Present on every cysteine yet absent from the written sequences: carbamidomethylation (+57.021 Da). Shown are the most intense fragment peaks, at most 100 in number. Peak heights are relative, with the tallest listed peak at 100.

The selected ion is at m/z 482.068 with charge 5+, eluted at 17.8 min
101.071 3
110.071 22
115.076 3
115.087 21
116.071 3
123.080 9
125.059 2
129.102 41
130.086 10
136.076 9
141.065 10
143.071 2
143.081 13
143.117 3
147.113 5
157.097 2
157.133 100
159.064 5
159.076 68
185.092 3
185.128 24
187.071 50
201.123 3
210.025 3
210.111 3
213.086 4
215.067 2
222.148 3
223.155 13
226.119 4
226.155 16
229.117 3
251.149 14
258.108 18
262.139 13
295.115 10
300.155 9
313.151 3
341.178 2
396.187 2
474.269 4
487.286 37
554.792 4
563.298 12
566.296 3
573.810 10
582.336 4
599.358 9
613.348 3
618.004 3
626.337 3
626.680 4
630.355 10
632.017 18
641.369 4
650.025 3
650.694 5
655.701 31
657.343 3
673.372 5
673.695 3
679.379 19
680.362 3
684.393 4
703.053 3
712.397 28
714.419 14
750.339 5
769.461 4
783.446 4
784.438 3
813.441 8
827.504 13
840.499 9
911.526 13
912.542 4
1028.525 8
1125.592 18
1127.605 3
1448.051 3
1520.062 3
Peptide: ALDAAAGITRNVKPSQTPQPKDK
Assignment confidence: 99%
Other possibilities: nothing close
Theoretical neutral mass: 2405.3027 Da | Backbone bonds with an ion: 11 of 22 | Measured neutral mass: 2405.304 Da | Residues whose order the peaks leave open: A1-L2, G7-K13, P14-Q16, P18-Q19, P20-K21
Ion assignments: 147.113 y1 +K, 262.139 y2 +D, 487.286 y4 +PK, 712.397 y6 +PQ, 813.441 y7 +T, 1125.592 y10 +PSQ, 563.298 y10 2+, 632.017 y17 3+, 655.701 y18 3+ +A, 679.379 y19 3+ +A, 703.053 y20 3+ +A, 185.128 b2 +AL, 300.155 b3 +D, 641.369 b13 2+, 129.102 y1-H2O, 130.086 y1-NH3, 157.133 a2, 258.108 internal DAA, 313.151 internal PSQ, 566.296 internal PQPKD, 101.071 immonium Q

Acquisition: Species: Homo sapiens. Experimental condition: material: ejaculated spermatozoa. Method used for fragmentation: HCD.